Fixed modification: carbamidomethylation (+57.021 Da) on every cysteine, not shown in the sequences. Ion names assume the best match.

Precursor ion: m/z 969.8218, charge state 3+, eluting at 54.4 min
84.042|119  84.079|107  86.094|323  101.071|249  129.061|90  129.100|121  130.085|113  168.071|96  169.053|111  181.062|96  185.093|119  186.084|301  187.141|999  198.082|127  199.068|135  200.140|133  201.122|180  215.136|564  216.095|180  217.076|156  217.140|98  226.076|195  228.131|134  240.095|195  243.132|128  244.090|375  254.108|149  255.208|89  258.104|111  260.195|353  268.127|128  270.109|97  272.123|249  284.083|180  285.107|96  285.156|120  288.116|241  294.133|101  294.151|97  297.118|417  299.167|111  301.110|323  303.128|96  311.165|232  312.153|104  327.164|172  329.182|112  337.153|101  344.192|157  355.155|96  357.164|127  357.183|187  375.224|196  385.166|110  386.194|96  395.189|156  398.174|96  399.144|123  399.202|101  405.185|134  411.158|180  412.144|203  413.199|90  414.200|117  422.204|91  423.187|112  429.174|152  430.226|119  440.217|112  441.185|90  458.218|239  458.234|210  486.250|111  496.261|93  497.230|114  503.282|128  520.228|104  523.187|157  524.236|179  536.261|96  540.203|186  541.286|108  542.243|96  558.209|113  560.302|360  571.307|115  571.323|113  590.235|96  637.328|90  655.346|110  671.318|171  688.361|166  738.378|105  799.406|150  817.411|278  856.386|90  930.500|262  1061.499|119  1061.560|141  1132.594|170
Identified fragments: 86.09 = Imm-L/I, 101.07 = Imm-Q, 130.09 = y_1-NH3, 187.14 = a_2, 215.14 = b_2, 260.20 = y_2, 270.11 = internal-SEA-H2O, 285.16 = internal-QGV, 288.12 = internal-SEA, 303.13 = internal-SSQ, 329.18 = internal-NIT, 375.22 = y_3, 414.20 = internal-GQDI, 429.17 = internal-QGQD, 430.23 = a_4, 440.22 = b_4-H2O, 458.22 = b_4, 486.25 = y_4-NH3, 503.28 = y_4, 560.30 = y_5, 571.31 = b_5, 688.36 = y_6, 799.41 = y_7-H2O, 817.41 = y_7, 930.50 = y_8
Interpretation: TIENITTSIQGVSSQSEAMIEQGQDIK
Chance of being right: 0.90
Molecular formula: C120H203N33O48S
Calculated monoisotopic mass: 2906.4179 Da
Error: +8.8 ppm
Share of listed intensity explained: 35%
Backbone bonds with an ion: 10 of 26
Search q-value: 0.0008
Neutral mass: 2906.444 Da
Order not shown by the fragments: T1-I2, E3-N4, T6-M19, I26-K27

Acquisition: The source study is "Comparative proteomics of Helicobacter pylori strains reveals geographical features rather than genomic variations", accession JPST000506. Recorded for this sample: organism: Helicobacter pylori. The protease here was trypsin.